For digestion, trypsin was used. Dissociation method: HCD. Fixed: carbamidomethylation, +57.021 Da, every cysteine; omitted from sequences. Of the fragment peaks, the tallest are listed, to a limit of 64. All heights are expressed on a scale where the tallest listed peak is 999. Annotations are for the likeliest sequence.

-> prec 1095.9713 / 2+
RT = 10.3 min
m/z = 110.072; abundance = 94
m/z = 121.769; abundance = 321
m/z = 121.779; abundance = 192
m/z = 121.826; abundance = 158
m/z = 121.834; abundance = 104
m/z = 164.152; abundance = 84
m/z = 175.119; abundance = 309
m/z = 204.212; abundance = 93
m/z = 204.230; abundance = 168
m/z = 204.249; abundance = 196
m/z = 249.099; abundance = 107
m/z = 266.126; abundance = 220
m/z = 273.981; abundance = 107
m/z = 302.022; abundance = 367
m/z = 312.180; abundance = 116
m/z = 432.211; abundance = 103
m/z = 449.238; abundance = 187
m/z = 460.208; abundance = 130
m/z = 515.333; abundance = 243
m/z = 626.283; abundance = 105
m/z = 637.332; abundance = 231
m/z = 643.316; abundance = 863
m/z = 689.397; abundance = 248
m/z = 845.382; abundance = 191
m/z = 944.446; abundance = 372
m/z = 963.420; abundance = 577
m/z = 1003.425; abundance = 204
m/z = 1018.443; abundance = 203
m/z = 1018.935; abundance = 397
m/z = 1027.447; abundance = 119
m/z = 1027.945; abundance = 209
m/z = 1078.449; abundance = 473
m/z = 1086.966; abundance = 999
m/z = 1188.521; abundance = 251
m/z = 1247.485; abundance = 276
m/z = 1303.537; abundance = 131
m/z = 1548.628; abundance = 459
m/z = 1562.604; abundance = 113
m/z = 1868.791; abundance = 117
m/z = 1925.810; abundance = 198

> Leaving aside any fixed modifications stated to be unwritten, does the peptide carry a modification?
Nope.

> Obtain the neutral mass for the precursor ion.
2189.928 Da, the result of (m/z minus 1.00728) times 2.

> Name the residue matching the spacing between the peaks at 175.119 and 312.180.
A difference of 137.061 is observed; it matches histidine (H), residue mass 137.059.

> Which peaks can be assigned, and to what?
110.072: H immonium
175.119: y1
249.099: b2-17
266.126: b2
312.180: y2
432.211: y3-17
449.238: y3
460.208: b4
626.283: y5-17
643.316: y5
845.382: y7
944.446: y8
963.420: y17^2
1003.425: b9
1018.443: y18-18^2
1018.935: y18-17^2
1027.447: y18^2
1027.945: y18^2 M+1
1086.966: prec-18^2
1188.521: y10
1247.485: b11
1303.537: y11
1548.628: b14
1868.791: y16
1925.810: y17

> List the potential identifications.
HQGHGIEEDEDVSDGHHHR
Estimated confidence: 99%
Alternatives: n/a